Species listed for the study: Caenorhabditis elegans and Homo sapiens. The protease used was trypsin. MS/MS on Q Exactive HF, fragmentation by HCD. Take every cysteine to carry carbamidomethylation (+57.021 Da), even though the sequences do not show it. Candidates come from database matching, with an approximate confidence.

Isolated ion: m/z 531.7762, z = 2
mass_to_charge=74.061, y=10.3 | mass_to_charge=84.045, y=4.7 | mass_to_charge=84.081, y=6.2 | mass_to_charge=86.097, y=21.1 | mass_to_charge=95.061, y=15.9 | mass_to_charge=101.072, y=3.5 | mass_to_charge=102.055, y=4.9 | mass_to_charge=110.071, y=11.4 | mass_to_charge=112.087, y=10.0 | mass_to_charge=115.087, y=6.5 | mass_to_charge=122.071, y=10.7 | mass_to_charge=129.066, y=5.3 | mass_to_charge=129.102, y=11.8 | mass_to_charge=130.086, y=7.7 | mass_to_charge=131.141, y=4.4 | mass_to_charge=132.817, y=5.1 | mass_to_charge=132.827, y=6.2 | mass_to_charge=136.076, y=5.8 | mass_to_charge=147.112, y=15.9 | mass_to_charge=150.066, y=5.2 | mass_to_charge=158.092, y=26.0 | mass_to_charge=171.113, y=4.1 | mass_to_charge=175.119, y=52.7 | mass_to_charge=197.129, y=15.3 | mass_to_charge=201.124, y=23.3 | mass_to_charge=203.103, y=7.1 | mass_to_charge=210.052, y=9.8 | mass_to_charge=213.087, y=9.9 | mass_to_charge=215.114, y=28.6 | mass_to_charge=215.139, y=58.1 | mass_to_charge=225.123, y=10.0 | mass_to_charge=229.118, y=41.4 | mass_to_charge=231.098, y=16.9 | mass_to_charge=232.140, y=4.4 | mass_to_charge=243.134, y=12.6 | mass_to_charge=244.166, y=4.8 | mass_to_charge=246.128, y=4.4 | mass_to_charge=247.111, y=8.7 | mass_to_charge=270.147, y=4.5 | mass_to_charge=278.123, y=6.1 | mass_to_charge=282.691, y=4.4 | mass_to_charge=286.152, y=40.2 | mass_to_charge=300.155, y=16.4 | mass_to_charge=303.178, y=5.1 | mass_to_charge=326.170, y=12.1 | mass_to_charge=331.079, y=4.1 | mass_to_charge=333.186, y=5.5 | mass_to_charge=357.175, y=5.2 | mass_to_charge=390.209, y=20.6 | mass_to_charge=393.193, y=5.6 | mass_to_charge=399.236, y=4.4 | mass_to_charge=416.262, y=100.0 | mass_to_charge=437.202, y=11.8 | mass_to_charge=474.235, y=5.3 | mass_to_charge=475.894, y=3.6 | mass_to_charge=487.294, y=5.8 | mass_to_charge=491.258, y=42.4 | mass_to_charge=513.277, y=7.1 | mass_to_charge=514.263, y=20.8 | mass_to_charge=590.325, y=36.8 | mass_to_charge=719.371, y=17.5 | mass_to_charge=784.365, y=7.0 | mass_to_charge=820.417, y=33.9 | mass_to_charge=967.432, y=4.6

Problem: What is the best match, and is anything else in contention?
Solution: ELTEVTGGTR
Conf.: 99%
Also possible: none found

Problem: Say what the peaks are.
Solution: 74.061 immonium T, 84.045 immonium E-H2O, 86.097 immonium L/I, 102.055 a1, 112.087 immonium R-NH3, 158.092 y1-NH3, 175.119 y1, 215.139 a2, 225.123 b2-H2O, 243.134 b2, 326.170 b3-H2O, 333.186 y3, 390.209 y4, 474.235 y5-NH3, 491.258 y5, 590.325 y6, 719.371 y7, 820.417 y8

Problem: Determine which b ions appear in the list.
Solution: b2.

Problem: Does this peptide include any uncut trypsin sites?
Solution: Count: 0.

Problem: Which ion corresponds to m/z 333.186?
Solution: What appears at m/z 333.186 is y3, namely the last 3 residues (GTR), charge 1+.